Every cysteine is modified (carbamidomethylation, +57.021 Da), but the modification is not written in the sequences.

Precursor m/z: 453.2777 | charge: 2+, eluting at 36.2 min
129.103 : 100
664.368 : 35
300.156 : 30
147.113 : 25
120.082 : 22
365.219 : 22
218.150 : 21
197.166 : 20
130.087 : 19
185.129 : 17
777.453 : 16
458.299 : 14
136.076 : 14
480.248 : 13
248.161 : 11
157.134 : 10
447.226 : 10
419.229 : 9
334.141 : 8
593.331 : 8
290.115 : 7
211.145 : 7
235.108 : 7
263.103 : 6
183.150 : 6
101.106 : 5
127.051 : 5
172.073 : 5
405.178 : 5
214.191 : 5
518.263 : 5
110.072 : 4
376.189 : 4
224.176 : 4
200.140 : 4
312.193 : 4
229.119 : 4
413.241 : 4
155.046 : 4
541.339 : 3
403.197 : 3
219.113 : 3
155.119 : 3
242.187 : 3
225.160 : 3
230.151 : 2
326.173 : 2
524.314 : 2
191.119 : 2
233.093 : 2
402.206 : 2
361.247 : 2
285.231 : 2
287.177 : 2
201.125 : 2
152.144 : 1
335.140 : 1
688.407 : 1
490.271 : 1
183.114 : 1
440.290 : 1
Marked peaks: a1+ at 101.106; immonium F at 120.082; y1-H2O+ at 129.103; y1-NH3+ at 130.087; y1+ at 147.113; y2-H2O+ at 200.140; y2-NH3+ at 201.125; a2+ at 214.191; y2+ at 218.150; b2-H2O+ at 224.176; b2-NH3+ at 225.160; b2+ at 242.187; a3+ at 285.231; int ALD at 300.156; int DFA at 334.141; y3+ at 365.219; int LDF at 376.189; int IALD at 413.241; int ALDF at 447.226; y4+ at 480.248; b5-NH3+ at 524.314; b5+ at 541.339; y5+ at 593.331; y6+ at 664.368; b6+ at 688.407; y7+ at 777.453
First choice: KIALDFAK
Chance of being right: 99%
Modifications: none
Molecular formula: C43H72N10O11
Precursor error: +2.9 ppm
Share of listed intensity explained: 66%
Protein match: Oxidoreductase, short chain dehydrogenase/reductase family protein (FUT82_04375, A0A0B7GW07)
Neutral mass: 904.541 Da
Order taken from the database: none

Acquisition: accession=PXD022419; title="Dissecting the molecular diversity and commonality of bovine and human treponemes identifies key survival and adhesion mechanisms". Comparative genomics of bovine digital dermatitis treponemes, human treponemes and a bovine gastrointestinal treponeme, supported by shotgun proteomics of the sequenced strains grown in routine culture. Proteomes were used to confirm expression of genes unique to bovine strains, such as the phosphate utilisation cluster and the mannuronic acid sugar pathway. Sample conditions: material: cell pellet. Proteolytic enzyme: trypsin. MS/MS acquired on Q Exactive.